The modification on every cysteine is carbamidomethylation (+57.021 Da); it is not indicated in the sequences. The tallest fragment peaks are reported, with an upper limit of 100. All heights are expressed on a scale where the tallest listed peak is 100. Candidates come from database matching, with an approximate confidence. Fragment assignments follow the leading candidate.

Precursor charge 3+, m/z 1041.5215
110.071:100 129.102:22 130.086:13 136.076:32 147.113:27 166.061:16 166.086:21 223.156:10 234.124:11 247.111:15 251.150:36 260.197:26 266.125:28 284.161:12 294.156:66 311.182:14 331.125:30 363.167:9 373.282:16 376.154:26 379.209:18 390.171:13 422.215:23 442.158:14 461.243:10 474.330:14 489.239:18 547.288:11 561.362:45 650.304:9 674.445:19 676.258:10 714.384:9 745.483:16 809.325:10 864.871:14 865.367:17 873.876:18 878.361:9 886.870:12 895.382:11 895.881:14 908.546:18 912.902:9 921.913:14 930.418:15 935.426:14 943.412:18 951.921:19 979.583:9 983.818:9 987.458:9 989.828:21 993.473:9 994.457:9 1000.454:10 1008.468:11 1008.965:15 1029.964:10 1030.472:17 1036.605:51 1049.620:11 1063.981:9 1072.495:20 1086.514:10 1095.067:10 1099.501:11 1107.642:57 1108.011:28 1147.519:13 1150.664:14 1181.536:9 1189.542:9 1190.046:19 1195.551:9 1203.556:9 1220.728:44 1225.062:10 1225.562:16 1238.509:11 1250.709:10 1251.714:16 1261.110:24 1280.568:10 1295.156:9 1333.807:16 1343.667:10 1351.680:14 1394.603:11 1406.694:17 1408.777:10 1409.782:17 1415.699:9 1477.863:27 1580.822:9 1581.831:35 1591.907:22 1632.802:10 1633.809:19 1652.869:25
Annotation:
147.113: y1 +K
260.197: y2 +I
373.282: y3 +L
474.330: y4 +T
561.362: y5 +S
674.445: y6 +I
745.483: y7 +A
908.546: y8 +Y
979.583: y9 +A
1036.605: y10 +G
1107.642: y11 +A
1220.728: y12 +L
1333.807: y13 +L
1477.863: y15 +GS
1591.907: y16 +N
1351.680: y26^2+
1415.699: y27^2+ +Q
989.828: y28^3+ +H
935.426: b8
1394.603: b12
895.382: b16^2+
951.921: b17^2+ +L
1008.468: b18^2+ +L
1072.495: b20^2+ +AG
1108.011: b21^2+ +A
1189.542: b22^2+ +Y
1225.062: b23^2+ +A
129.102: y1-H2O
130.086: y1-NH3
1406.694: y27-H2O^2+
1147.519: b10-H2O
886.870: b16-NH3^2+
943.412: b17-NH3^2+
1063.981: b20-NH3^2+
1099.501: b21-NH3^2+
266.125: int(HQ)
363.167: int(AGAY)
110.071: immonium H
136.076: immonium Y
895.881: b16^2+ iso1
1008.965: b18^2+ iso1
1190.046: b22^2+ iso1
1225.562: b23^2+ iso1
Peptide candidates:
#1 (ac)-IHQNN(deam)GLDTEN(deam)NHNGSLLAGAYAISTLIK: 50%
#2 (ac)-IHQNN(deam)GLDTENN(deam)HNGSLLAGAYAISTLIK: 15%
#3 (ac)-IHQN(deam)NGLDTEN(deam)NHNGSLLAGAYAISTLIK: 10%
#4 (ac)-IHQNN(deam)GLDTENNHN(deam)GSLLAGAYAISTLIK: 5%
Neutral mass: 3121.543 Da

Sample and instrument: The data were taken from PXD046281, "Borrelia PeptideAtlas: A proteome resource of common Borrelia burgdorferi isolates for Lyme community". Derived from Borreliella burgdorferi. Sample details: run type: fraction series; strain: B31-5A4; extract: total proteome, high pH reversed-phase fractionation; fraction: fraction 7.